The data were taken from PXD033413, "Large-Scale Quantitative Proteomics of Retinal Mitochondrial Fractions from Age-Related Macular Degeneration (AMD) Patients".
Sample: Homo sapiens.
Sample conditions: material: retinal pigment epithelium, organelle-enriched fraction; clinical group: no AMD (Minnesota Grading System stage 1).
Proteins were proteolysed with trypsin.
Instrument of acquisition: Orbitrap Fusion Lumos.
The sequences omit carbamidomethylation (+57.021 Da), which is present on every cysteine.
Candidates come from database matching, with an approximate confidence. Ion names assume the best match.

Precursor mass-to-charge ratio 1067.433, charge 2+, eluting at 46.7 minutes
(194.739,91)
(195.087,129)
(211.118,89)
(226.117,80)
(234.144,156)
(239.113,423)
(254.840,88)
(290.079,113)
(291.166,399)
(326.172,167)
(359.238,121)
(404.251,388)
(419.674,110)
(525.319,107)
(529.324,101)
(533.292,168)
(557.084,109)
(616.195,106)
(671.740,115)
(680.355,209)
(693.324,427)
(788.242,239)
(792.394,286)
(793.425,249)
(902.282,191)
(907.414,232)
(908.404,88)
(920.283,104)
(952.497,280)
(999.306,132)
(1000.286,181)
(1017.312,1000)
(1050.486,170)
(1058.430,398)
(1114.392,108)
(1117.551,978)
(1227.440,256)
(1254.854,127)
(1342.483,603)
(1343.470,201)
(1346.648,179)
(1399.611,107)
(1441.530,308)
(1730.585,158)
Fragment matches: 234.144 is y2; 291.166 is y3; 404.251 is y4; 533.292 is y5; 693.324 is y6; 792.394 is y7; 907.414 is y8; 1117.551 is y10; 239.113 is b2; 616.195 is b5; 788.242 is b7; 902.282 is b8; 1017.312 is b9; 1227.440 is b11; 1342.483 is b12; 671.740 is b12²⁺; 1441.530 is b13; 999.306 is b9-H2O; 1000.286 is b9-NH3; 211.118 is a2; 1058.430 is prec-H2O²⁺; 290.079 is internal CE; 326.172 is internal DPI
What it could be: {"HTGCCGDNDPIDVCEIGSK": "firm"}
Mods: only the fixed ones | Formula: C83H132N26O34S3 | Theoretical neutral mass: 2132.8561 Da | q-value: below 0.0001 | Source protein: Inorganic pyrophosphatase (PPA1, Q15181) | Measured neutral mass: 2132.851 Da